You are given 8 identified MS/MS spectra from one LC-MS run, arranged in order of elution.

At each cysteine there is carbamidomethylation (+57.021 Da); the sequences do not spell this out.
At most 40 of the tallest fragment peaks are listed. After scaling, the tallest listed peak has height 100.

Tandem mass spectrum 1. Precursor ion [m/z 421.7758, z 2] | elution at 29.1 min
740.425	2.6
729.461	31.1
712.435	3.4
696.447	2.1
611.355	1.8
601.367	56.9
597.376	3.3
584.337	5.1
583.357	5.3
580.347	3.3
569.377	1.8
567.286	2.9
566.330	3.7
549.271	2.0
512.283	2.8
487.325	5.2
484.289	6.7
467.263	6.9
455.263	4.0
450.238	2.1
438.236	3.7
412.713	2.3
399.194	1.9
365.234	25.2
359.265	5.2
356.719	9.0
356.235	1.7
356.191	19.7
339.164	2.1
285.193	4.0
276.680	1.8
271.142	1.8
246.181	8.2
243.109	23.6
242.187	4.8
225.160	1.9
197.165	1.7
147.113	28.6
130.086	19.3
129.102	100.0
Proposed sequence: LKNQIVK
Estimated confidence: 99%
Calculated monoisotopic mass: 841.5385 Da | Intensity explained: 89% | Source protein: External NADH-ubiquinone oxidoreductase 1, mitochondrial (NDE1, P40215) | Protein positions: 475-481
What each peak is:
740.425	2.6 = ?
729.461	31.1 = y6
712.435	3.4 = y6-NH3
696.447	2.1 = b6
611.355	1.8 = ?
601.367	56.9 = y5
597.376	3.3 = b5
584.337	5.1 = y5-NH3
583.357	5.3 = ?
580.347	3.3 = b5-NH3
569.377	1.8 = a5
567.286	2.9 = ?
566.330	3.7 = ?
549.271	2.0 = ?
512.283	2.8 = ?
487.325	5.2 = y4
484.289	6.7 = b4
467.263	6.9 = b4-NH3
455.263	4.0 = int. NQIV
450.238	2.1 = ?
438.236	3.7 = ?
412.713	2.3 = ?
399.194	1.9 = ?
365.234	25.2 = y6²⁺
359.265	5.2 = y3
356.719	9.0 = y6-NH3²⁺
356.235	1.7 = ?
356.191	19.7 = int. NQI
339.164	2.1 = ?
285.193	4.0 = ?
276.680	1.8 = ?
271.142	1.8 = ?
246.181	8.2 = y2
243.109	23.6 = int. NQ
242.187	4.8 = b2
225.160	1.9 = b2-NH3
197.165	1.7 = ?
147.113	28.6 = y1
130.086	19.3 = y1-NH3
129.102	100.0 = y1-H2O

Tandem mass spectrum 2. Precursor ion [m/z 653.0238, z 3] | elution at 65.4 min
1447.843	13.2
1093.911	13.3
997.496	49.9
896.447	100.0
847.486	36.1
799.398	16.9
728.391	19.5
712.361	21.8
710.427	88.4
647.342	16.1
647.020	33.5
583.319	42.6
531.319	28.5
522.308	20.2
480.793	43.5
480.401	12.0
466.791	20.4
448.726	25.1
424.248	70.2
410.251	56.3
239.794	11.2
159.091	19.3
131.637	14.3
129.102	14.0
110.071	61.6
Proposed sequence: IRLQAQHLTPSEPNAGPK
Estimated confidence: 90%
Calculated monoisotopic mass: 1956.0541 Da | Intensity explained: 79% | Source protein: Succinate/fumarate mitochondrial transporter (SFC1, P33303) | Protein positions: 137-154
What each peak is:
1447.843	13.2 = ?
1093.911	13.3 = ?
997.496	49.9 = y10
896.447	100.0 = y9
847.486	36.1 = b7
799.398	16.9 = y8
728.391	19.5 = ?
712.361	21.8 = y7
710.427	88.4 = b6
647.342	16.1 = precursor-NH3³⁺
647.020	33.5 = precursor-H2O³⁺
583.319	42.6 = y6
531.319	28.5 = b9²⁺
522.308	20.2 = b9-H2O²⁺
480.793	43.5 = b8²⁺
480.401	12.0 = ?
466.791	20.4 = ?
448.726	25.1 = y9²⁺
424.248	70.2 = b7²⁺
410.251	56.3 = ?
239.794	11.2 = ?
159.091	19.3 = ?
131.637	14.3 = ?
129.102	14.0 = y1-H2O
110.071	61.6 = imm(H)

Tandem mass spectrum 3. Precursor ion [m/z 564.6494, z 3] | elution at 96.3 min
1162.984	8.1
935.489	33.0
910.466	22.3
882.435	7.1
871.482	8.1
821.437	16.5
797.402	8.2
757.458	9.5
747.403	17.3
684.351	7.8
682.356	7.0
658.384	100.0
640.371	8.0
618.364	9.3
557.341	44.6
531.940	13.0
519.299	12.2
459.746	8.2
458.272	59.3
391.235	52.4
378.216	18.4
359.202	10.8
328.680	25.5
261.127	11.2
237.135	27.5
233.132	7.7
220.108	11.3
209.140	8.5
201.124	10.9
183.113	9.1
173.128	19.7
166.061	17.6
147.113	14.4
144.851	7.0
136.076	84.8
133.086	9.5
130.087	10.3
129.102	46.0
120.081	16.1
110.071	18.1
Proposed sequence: KLDTSLYNVTVVSPR
Estimated confidence: 90%
Calculated monoisotopic mass: 1690.9254 Da | Intensity explained: 49% | Source protein: External NADH-ubiquinone oxidoreductase 2, mitochondrial (NDE2, Q07500) | Protein positions: 115-129
What each peak is:
1162.984	8.1 = ?
935.489	33.0 = b8
910.466	22.3 = ?
882.435	7.1 = ?
871.482	8.1 = ?
821.437	16.5 = b7
797.402	8.2 = ?
757.458	9.5 = y7
747.403	17.3 = ?
684.351	7.8 = ?
682.356	7.0 = ?
658.384	100.0 = b6
640.371	8.0 = b6-H2O
618.364	9.3 = ?
557.341	44.6 = y5
531.940	13.0 = ?
519.299	12.2 = ?
459.746	8.2 = ?
458.272	59.3 = y4
391.235	52.4 = ?
378.216	18.4 = ?
359.202	10.8 = y3
328.680	25.5 = ?
261.127	11.2 = ?
237.135	27.5 = ?
233.132	7.7 = ?
220.108	11.3 = ?
209.140	8.5 = ?
201.124	10.9 = int. SL
183.113	9.1 = int. SL-H2O
173.128	19.7 = int. SL-CO
166.061	17.6 = ?
147.113	14.4 = ?
144.851	7.0 = ?
136.076	84.8 = imm(Y)
133.086	9.5 = ?
130.087	10.3 = ?
129.102	46.0 = ?
120.081	16.1 = ?
110.071	18.1 = ?

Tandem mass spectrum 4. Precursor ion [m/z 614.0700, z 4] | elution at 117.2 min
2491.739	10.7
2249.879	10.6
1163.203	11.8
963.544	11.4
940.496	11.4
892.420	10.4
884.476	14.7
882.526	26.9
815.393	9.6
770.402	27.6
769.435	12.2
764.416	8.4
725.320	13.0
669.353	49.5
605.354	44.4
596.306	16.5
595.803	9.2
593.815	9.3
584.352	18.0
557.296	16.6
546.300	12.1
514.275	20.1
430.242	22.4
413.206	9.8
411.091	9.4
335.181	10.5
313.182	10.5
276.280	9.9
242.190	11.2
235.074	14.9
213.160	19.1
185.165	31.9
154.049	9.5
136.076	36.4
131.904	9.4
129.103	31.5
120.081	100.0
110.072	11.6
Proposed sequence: VIIKEEGLFSM(ox)YSGLTPHLM(ox)R
Estimated confidence: 90%
Calculated monoisotopic mass: 2452.2494 Da | Intensity explained: 60% | Source protein: Mitochondrial pyrimidine nucleotide transporter RIM2 (RIM2, P38127) | Protein positions: 337-357
What each peak is:
2491.739	10.7 = ?
2249.879	10.6 = ?
1163.203	11.8 = ?
963.544	11.4 = y9-CH4SO
940.496	11.4 = y8
892.420	10.4 = ?
884.476	14.7 = ?
882.526	26.9 = b8
815.393	9.6 = ?
770.402	27.6 = y6
769.435	12.2 = b7
764.416	8.4 = ?
725.320	13.0 = ?
669.353	49.5 = y5
605.354	44.4 = y5-CH4SO
596.306	16.5 = ?
595.803	9.2 = y10²⁺
593.815	9.3 = ?
584.352	18.0 = ?
557.296	16.6 = ?
546.300	12.1 = ?
514.275	20.1 = y9²⁺
430.242	22.4 = ?
413.206	9.8 = ?
411.091	9.4 = ?
335.181	10.5 = y5²⁺
313.182	10.5 = ?
276.280	9.9 = ?
242.190	11.2 = ?
235.074	14.9 = int. SM(ox)
213.160	19.1 = b2
185.165	31.9 = a2
154.049	9.5 = ?
136.076	36.4 = imm(Y)
131.904	9.4 = ?
129.103	31.5 = ?
120.081	100.0 = imm(F)
110.072	11.6 = imm(H)

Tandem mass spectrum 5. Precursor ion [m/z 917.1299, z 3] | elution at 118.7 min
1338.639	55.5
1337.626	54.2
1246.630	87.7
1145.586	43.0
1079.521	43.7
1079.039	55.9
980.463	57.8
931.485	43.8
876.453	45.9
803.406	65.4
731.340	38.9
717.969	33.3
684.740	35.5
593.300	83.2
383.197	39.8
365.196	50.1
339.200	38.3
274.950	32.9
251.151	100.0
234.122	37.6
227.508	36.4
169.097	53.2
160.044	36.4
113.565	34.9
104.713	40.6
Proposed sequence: LHNIDPQLTNDEITSELSQYYKK
Estimated confidence: 90%
Calculated monoisotopic mass: 2748.3606 Da | Intensity explained: 40% | Source protein: Small ribosomal subunit protein uS9m (MRPS9, P38120) | Protein positions: 113-135
What each peak is:
1338.639	55.5 = ?
1337.626	54.2 = ?
1246.630	87.7 = y10
1145.586	43.0 = y9
1079.521	43.7 = ?
1079.039	55.9 = y18²⁺
980.463	57.8 = ?
931.485	43.8 = b8
876.453	45.9 = ?
803.406	65.4 = ?
731.340	38.9 = ?
717.969	33.3 = ?
684.740	35.5 = ?
593.300	83.2 = b5
383.197	39.8 = ?
365.196	50.1 = b3
339.200	38.3 = int. PQL
274.950	32.9 = ?
251.151	100.0 = b2
234.122	37.6 = ?
227.508	36.4 = ?
169.097	53.2 = ?
160.044	36.4 = ?
113.565	34.9 = ?
104.713	40.6 = ?

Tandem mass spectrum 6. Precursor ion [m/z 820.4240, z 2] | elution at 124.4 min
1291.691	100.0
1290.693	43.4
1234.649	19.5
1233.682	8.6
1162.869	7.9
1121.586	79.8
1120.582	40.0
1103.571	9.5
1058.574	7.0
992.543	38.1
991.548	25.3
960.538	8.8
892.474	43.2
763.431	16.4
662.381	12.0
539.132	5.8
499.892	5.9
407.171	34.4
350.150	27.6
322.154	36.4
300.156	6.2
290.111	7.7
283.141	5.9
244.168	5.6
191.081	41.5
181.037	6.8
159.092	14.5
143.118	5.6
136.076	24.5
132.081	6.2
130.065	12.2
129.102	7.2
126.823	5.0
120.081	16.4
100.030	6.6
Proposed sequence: YWGIEVETTSVLSR
Estimated confidence: 90%
Calculated monoisotopic mass: 1638.8253 Da | Intensity explained: 46% | Source protein: Large ribosomal subunit protein mL44 (MRPL3, P36516) | Protein positions: 202-215
What each peak is:
1291.691	100.0 = ?
1290.693	43.4 = y12
1234.649	19.5 = ?
1233.682	8.6 = y11
1162.869	7.9 = ?
1121.586	79.8 = ?
1120.582	40.0 = y10
1103.571	9.5 = y10-NH3
1058.574	7.0 = ?
992.543	38.1 = ?
991.548	25.3 = y9
960.538	8.8 = ?
892.474	43.2 = y8
763.431	16.4 = y7
662.381	12.0 = y6
539.132	5.8 = ?
499.892	5.9 = ?
407.171	34.4 = b3
350.150	27.6 = b2
322.154	36.4 = a2
300.156	6.2 = int. GIE
290.111	7.7 = ?
283.141	5.9 = ?
244.168	5.6 = ?
191.081	41.5 = ?
181.037	6.8 = ?
159.092	14.5 = imm(W)
143.118	5.6 = ?
136.076	24.5 = imm(Y)
132.081	6.2 = ?
130.065	12.2 = ?
129.102	7.2 = ?
126.823	5.0 = ?
120.081	16.4 = ?
100.030	6.6 = ?

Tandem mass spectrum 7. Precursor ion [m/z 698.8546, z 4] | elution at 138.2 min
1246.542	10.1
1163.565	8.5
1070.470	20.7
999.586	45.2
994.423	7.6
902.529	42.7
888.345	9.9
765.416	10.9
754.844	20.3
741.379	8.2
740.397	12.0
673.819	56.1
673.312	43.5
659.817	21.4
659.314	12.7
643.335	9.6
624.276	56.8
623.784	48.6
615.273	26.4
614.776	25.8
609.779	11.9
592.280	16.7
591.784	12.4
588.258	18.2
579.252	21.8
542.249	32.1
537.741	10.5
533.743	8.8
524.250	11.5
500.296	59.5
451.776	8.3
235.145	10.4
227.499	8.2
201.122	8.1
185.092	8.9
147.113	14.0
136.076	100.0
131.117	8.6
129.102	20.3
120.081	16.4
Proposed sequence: YPSNM(ox)SAHGLTAVYVADPPDVIAFLK
Estimated confidence: 90%
Calculated monoisotopic mass: 2791.3891 Da | Intensity explained: 67% | Source protein: Alanine--glyoxylate aminotransferase 1 (AGX1, P43567) | Protein positions: 309-334
What each peak is:
1246.542	10.1 = b12
1163.565	8.5 = ?
1070.470	20.7 = ?
999.586	45.2 = y9
994.423	7.6 = ?
902.529	42.7 = y8
888.345	9.9 = ?
765.416	10.9 = y14-NH3²⁺
754.844	20.3 = b14²⁺
741.379	8.2 = ?
740.397	12.0 = ?
673.819	56.1 = b13²⁺ M+1
673.312	43.5 = b13²⁺
659.817	21.4 = ?
659.314	12.7 = ?
643.335	9.6 = ?
624.276	56.8 = ?
623.784	48.6 = b12²⁺
615.273	26.4 = b12-NH3²⁺
614.776	25.8 = b12-H2O²⁺
609.779	11.9 = ?
592.280	16.7 = ?
591.784	12.4 = ?
588.258	18.2 = b11²⁺
579.252	21.8 = b11-H2O²⁺
542.249	32.1 = ?
537.741	10.5 = b10²⁺
533.743	8.8 = ?
524.250	11.5 = ?
500.296	59.5 = y9²⁺
451.776	8.3 = y8²⁺
235.145	10.4 = ?
227.499	8.2 = ?
201.122	8.1 = ?
185.092	8.9 = int. PS
147.113	14.0 = y1
136.076	100.0 = imm(Y)
131.117	8.6 = ?
129.102	20.3 = y1-H2O
120.081	16.4 = imm(F)

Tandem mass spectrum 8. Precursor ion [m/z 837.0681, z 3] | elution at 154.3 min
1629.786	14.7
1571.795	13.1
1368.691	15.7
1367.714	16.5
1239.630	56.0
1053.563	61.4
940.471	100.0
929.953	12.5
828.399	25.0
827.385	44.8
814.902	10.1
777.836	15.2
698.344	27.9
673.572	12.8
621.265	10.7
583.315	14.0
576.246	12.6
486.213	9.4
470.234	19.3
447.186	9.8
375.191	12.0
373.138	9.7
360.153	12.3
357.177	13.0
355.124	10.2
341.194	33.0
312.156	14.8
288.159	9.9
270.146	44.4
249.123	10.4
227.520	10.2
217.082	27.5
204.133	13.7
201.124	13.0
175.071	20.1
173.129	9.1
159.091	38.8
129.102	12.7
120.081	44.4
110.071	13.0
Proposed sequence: SSLSEFTEGGFQWIIEDIEHGK
Estimated confidence: 99%
Calculated monoisotopic mass: 2508.1809 Da | Intensity explained: 80% | Source protein: 2-oxoglutarate dehydrogenase, mitochondrial (KGD1, P20967) | Protein positions: 861-882
What each peak is:
1629.786	14.7 = ?
1571.795	13.1 = y13
1368.691	15.7 = ?
1367.714	16.5 = y11
1239.630	56.0 = y10
1053.563	61.4 = y9
940.471	100.0 = y8
929.953	12.5 = y16²⁺
828.399	25.0 = ?
827.385	44.8 = y7
814.902	10.1 = y14²⁺
777.836	15.2 = ?
698.344	27.9 = y6
673.572	12.8 = ?
621.265	10.7 = ?
583.315	14.0 = y5
576.246	12.6 = ?
486.213	9.4 = b5-H2O
470.234	19.3 = y4
447.186	9.8 = ?
375.191	12.0 = b4
373.138	9.7 = ?
360.153	12.3 = ?
357.177	13.0 = b4-H2O
355.124	10.2 = ?
341.194	33.0 = y3
312.156	14.8 = ?
288.159	9.9 = b3
270.146	44.4 = b3-H2O
249.123	10.4 = int. FT
227.520	10.2 = ?
217.082	27.5 = int. SE
204.133	13.7 = y2
201.124	13.0 = int. SL
175.071	20.1 = b2
173.129	9.1 = int. SL-CO
159.091	38.8 = imm(W)
129.102	12.7 = y1-H2O
120.081	44.4 = imm(F)
110.071	13.0 = imm(H)

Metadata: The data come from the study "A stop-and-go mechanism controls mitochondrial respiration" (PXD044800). The biological material was derived from Saccharomyces cerevisiae. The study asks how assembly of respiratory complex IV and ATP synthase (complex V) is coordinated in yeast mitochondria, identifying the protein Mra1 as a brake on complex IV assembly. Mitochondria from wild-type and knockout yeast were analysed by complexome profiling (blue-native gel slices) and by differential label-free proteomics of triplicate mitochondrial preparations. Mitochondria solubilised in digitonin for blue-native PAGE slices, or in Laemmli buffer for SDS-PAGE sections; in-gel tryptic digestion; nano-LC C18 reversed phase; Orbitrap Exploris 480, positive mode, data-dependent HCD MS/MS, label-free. The protein sample was treated with trypsin for digestion. Spectrometer: Orbitrap Exploris 480.